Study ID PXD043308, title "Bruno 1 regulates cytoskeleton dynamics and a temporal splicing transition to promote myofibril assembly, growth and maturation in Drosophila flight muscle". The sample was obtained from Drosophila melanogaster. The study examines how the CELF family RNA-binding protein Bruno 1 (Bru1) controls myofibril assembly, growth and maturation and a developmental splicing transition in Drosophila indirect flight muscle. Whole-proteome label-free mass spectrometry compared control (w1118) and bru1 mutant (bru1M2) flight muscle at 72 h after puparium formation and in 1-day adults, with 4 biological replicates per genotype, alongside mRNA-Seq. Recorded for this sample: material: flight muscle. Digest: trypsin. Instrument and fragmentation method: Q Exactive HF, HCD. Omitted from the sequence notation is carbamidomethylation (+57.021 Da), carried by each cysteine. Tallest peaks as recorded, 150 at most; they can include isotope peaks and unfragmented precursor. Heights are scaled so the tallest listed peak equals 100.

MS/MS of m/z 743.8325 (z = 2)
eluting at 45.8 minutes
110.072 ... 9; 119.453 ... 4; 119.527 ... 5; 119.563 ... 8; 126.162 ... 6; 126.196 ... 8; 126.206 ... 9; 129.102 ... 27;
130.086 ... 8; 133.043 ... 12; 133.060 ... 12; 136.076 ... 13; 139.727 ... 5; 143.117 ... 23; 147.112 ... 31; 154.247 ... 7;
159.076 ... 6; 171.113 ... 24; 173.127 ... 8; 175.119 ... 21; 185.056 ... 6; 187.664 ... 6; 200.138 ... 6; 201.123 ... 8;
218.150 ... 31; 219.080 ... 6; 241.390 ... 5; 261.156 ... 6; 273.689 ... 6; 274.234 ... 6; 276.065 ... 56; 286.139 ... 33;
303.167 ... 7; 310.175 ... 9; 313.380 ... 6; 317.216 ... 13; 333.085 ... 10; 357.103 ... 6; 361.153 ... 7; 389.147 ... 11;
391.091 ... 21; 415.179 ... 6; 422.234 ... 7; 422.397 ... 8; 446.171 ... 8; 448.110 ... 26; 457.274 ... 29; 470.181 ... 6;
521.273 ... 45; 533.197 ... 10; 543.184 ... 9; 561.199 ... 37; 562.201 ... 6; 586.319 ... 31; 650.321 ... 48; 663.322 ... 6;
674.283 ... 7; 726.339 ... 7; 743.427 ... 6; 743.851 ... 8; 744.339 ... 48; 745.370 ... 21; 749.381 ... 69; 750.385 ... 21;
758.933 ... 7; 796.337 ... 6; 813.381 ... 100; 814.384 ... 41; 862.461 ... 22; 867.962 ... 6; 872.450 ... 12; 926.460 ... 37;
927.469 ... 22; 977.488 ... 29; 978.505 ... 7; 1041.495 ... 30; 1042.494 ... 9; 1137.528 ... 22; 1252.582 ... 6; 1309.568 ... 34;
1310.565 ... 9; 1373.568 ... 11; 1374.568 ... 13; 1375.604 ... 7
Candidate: IGDCDIYEGM[Oxidation]VAK
Match confidence: confident
Modifications: oxidation on M10 | Share of listed intensity explained: 74% | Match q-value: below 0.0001 | Protein's organism: Drosophila melanogaster | Observed mass: 1485.650 Da | Residues whose order the peaks leave open: G9-M10
Fragment matches:
129.102 y1-H2O+
130.086 y1-NH3+
133.043 imm. C(cam)
136.076 imm. Y
143.117 a2+
147.112 y1+
171.113 b2+
200.138 y2-H2O+
201.123 y2-NH3+
218.150 y2+
276.065 internal DC
286.139 b3+
317.216 y3+
333.085 internal GDC
389.147 internal CDI
391.091 internal DCD
446.171 b4+
448.110 internal GDCD
457.274 y5-CH4SO+
521.273 y5+
543.184 b5-H2O+
561.199 b5+
562.201 b5+ iso1
586.319 y6-CH4SO+
650.321 y6+
674.283 b6+
749.381 y7-CH4SO+
750.385 y7-CH4SO+ iso1
813.381 y7+
814.384 y7+ iso1
862.461 y8-CH4SO+
926.460 y8+
927.469 y8+ iso1
977.488 y9-CH4SO+
1041.495 y9+
1042.494 y9+ iso1
1137.528 y10-CH4SO+
1309.568 y12-CH4SO+
1310.565 y12-CH4SO+ iso1
1373.568 y12+
1374.568 y12+ iso1